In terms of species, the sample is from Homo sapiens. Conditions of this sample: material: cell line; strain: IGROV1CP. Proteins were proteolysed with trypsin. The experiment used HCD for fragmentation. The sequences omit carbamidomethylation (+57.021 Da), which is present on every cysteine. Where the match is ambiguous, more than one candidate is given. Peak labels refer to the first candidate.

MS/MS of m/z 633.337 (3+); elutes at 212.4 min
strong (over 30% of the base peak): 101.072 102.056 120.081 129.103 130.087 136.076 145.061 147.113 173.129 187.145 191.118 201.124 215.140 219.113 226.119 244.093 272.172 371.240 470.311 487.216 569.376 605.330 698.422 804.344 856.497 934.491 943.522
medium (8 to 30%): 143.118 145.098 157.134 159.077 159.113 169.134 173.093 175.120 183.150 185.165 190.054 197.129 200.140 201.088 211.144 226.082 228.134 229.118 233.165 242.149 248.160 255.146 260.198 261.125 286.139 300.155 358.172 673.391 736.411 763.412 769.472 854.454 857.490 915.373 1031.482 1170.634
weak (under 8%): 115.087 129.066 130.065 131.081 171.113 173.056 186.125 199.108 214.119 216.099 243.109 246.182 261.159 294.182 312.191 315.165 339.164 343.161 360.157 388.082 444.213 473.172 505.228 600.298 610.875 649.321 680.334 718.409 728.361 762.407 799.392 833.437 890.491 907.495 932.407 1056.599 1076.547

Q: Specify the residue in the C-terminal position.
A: Arginine (R).

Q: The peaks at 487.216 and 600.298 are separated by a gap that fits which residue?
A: Subtraction gives 113.082, which matches the residue mass of leucine or isoleucine (L/I) (113.084).

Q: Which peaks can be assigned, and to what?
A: 175.120 [y1 +R]; 272.172 [y2 +P]; 371.240 [y3 +V]; 186.125 [y3++]; 470.311 [y4 +V]; 569.376 [y5 +V]; 698.422 [y6 +E]; 856.497 [y8 +SA]; 943.522 [y9 +S]; 1056.599 [y10 +L]; 1170.634 [y11 +N]; 145.061 [b1 +(+43.01)-T]; 358.172 [b3 +VN]; 487.216 [b4 +E]; 600.298 [b5 +L]; 728.361 [b6 +Q]; 255.146 [y2-NH3]; 762.407 [y14-NH3++]; 226.119 [b2-H2O]; 300.155 [internal AEV]; 315.165 [internal NLS]; 343.161 [internal VNE]; 101.072 [imm(Q)]; 102.056 [imm(E)]

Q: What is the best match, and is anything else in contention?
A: (+43.01)-TVNELQNLSSAEVVVPR, probability 99%

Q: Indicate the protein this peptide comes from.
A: Insulin-like growth factor 2 mRNA-binding protein 3 (IGF2BP3, O00425), residues 509 to 525.

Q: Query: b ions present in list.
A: b1, b3, b4, b5 and b6.

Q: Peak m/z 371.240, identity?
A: Peak at m/z 371.240, assigned y3: the last 3 residues (VPR), charge 1+.

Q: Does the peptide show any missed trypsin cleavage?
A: Missed cleavages: none.